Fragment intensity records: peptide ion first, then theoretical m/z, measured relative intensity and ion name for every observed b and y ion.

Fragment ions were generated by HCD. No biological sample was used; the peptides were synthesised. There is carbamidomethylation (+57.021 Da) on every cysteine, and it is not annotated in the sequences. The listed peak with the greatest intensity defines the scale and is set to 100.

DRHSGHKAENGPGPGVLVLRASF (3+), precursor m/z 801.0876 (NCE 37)
166.086 17 y(1)+
272.135 27 b(2)+
345.657 12 b(6)++
409.194 12 b(3)+
409.704 65 b(7)++
445.223 44 b(8)++
480.257 15 y(4)+
496.226 18 b(4)+
509.744 40 b(9)++
529.821 11 y(10)++
553.248 32 b(5)+
566.766 19 b(10)++
593.341 33 y(5)+
595.276 33 b(11)++
606.859 12 y(12)++
643.803 8 b(12)++
672.314 18 b(13)++
690.307 80 b(6)+
692.409 51 y(6)+
749.351 7 b(15)++
798.885 14 b(16)++
805.493 100 y(7)+
818.402 19 b(7)+
904.561 21 y(8)+
904.961 9 b(18)++
961.583 46 y(9)+
1018.481 18 b(9)+
1058.636 83 y(10)+
1115.657 77 y(11)+
1132.524 16 b(10)+
1189.546 14 b(11)+
1212.710 44 y(12)+
1269.731 33 y(13)+
1383.774 18 y(14)+

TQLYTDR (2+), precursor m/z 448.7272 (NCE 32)
175.119 32 y(1)+
230.114 46 b(2)+
277.632 2 y(4)++
290.146 4 y(2)+
343.198 4 b(3)+
391.194 19 y(3)+
554.257 57 y(4)+
667.341 100 y(5)+
795.400 4 y(6)+

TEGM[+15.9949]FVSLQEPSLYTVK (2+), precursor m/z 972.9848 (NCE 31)
147.113 7 y(1)+
231.098 8 b(2)+
246.181 5 y(2)+
288.119 29 b(3)+
347.229 20 y(3)+
435.154 26 b(4)+
510.292 22 y(4)+
582.223 16 b(5)+
623.376 7 y(5)+
681.291 8 b(6)+
710.408 4 y(6)+
768.323 2 b(7)+
807.461 82 y(7)+
881.407 2 b(8)+
936.504 29 y(8)+
1064.562 28 y(9)+
1177.646 23 y(10)+
1264.678 100 y(11)+
1363.747 21 y(12)+
1510.815 10 y(13)+

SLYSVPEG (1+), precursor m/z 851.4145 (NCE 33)
201.123 56 b(2)+
205.082 6 y(2)+
302.135 100 y(3)+
364.187 18 b(3)+
451.219 13 b(4)+
550.287 2 b(5)+

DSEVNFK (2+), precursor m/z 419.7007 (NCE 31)
147.113 40 y(1)+
203.066 38 b(2)+
294.181 78 y(2)+
332.109 11 b(3)+
362.187 5 y(6)++
408.224 80 y(3)+
507.293 100 y(4)+
636.335 67 y(5)+
723.367 12 y(6)+

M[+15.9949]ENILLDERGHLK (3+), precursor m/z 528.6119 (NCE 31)
147.113 25 y(1)+
260.197 15 y(2)+
277.085 18 b(2)+
305.693 3 y(5)++
370.214 100 y(6)++
391.128 12 b(3)+
427.728 22 y(7)++
454.277 3 y(4)+
484.270 49 y(8)++
504.212 10 b(4)+
540.812 75 y(9)++
594.290 5 b(10)++
597.354 36 y(10)++
610.378 2 y(5)+
617.296 4 b(5)+
654.375 61 y(11)++
662.819 5 b(11)++
718.896 25 y(12)++
739.421 7 y(6)+
845.407 3 b(7)+
854.448 11 y(7)+
967.532 10 y(8)+
1080.616 7 y(9)+
1187.573 1 b(10)+

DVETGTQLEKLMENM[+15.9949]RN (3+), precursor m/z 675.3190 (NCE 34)
133.061 14 y(1)+
215.103 100 b(2)+
289.162 6 y(2)+
340.145 2 y(5)++
344.145 24 b(3)+
405.665 1 y(6)++
436.197 5 y(3)+
445.193 5 b(4)+
526.255 9 y(8)++
550.240 19 y(4)+
590.776 7 y(9)++
647.318 11 y(10)++
679.283 21 y(5)+
711.347 7 y(11)++
761.871 9 y(12)++
790.382 24 y(13)++
810.323 24 y(6)+
840.906 30 y(14)++
905.427 31 y(15)++
923.407 15 y(7)+
973.447 1 b(9)+
1051.502 9 y(8)+
1180.545 6 y(9)+
1293.629 1 y(10)+

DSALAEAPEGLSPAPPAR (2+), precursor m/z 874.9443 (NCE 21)
175.119 1 y(1)+
274.103 11 b(3)+
343.209 3 y(3)+
387.187 13 b(4)+
440.262 21 y(4)+
458.225 18 b(5)+
546.296 3 y(11)++
581.814 3 y(12)++
587.267 24 b(6)+
608.352 17 y(6)+
646.336 1 y(13)++
658.304 50 b(7)+
681.854 5 y(14)++
695.383 22 y(7)+
738.396 5 y(15)++
755.357 1 b(8)+
773.915 2 y(16)++
808.468 2 y(8)+
865.489 7 y(9)+
884.400 1 b(9)+
941.421 2 b(10)+
994.532 2 y(10)+
1054.505 12 b(11)+
1091.584 100 y(11)+
1141.537 7 b(12)+
1162.621 30 y(12)+
1291.664 21 y(13)+
1309.627 7 b(14)+
1362.701 13 y(14)+

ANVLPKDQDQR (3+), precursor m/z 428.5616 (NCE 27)
175.119 2 y(1)+
186.087 22 b(2)+
285.156 7 b(3)+
303.178 12 y(2)+
395.196 11 y(6)++
418.204 1 y(3)+
443.723 100 y(7)++
500.265 25 y(8)++
546.263 4 y(4)+
549.799 10 y(9)++
606.820 4 y(10)++
661.290 15 y(5)+
789.385 6 y(6)+
886.438 11 y(7)+

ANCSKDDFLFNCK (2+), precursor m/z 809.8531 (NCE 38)
147.113 27 y(1)+
186.087 28 b(2)+
307.143 100 y(2)+
346.118 22 b(3)+
421.186 43 y(3)+
568.255 36 y(4)+
681.339 12 y(5)+
717.313 3 y(11)++
791.299 8 b(7)+
828.407 12 y(6)+
938.367 10 b(8)+
943.434 11 y(7)+
1051.451 4 b(9)+
1058.461 16 y(8)+
1186.556 4 y(9)+